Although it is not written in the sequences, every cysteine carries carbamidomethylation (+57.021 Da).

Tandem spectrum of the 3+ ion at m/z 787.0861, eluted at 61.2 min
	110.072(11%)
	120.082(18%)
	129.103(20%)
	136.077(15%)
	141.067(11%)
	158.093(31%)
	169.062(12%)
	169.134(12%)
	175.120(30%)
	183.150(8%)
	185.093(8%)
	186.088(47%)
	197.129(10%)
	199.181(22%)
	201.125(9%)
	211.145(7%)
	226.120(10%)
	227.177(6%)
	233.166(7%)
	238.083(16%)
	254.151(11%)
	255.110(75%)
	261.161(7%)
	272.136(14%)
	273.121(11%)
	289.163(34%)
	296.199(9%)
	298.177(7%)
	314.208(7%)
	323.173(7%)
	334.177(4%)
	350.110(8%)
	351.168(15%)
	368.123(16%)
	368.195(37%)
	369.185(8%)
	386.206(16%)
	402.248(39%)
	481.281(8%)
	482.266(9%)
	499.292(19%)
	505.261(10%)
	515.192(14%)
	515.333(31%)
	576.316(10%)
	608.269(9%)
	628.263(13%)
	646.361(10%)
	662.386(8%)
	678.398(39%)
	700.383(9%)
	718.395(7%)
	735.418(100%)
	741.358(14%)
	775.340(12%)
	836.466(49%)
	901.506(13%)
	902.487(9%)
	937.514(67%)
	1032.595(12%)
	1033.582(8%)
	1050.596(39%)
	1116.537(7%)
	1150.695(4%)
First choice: NASLLFATM(ox)GTSVLTTGYLLNR
Probability correct: 99%
Modified residues: oxidation on M9
Precursor mass error: +4.7 ppm
Intensity explained: 73%
From protein: Creatine kinase S-type, mitochondrial (CKMT2, P17540)
Organism: Homo sapiens
Precursor neutral mass: 2358.236 Da
Residues whose order the peaks leave open: N1-A2, A7-V13
Peak labels: [(735.418, "y6"), (255.110, "b3-H2O"), (937.514, "y8"), (836.466, "y7"), (186.088, "b2"), (678.398, "y5"), (1050.596, "y9"), (402.248, "y3"), (368.195, "b4-H2O"), (289.163, "y2"), (158.093, "a2"), (515.333, "y4"), (175.120, "y1"), (199.181, "internal LL-CO"), (499.292, "b5"), (120.082, "imm. F"), (386.206, "b4"), (136.077, "imm. Y"), (272.136, "y2-NH3"), (1032.595, "y9-H2O"), (169.062, "b2-NH3"), (273.121, "b3"), (646.361, "b6"), (201.125, "internal SL"), (296.199, "internal SLL-H2O"), (482.266, "b5-NH3"), (481.281, "b5-H2O"), (1033.582, "y9-NH3"), (314.208, "internal SLL"), (233.166, "internal LF-CO"), (261.161, "internal LF"), (718.395, "y6-NH3"), (227.177, "internal LL"), (334.177, "internal GYL")]

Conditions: organism=Homo sapiens. Digestion: trypsin. Acquired with HCD fragmentation.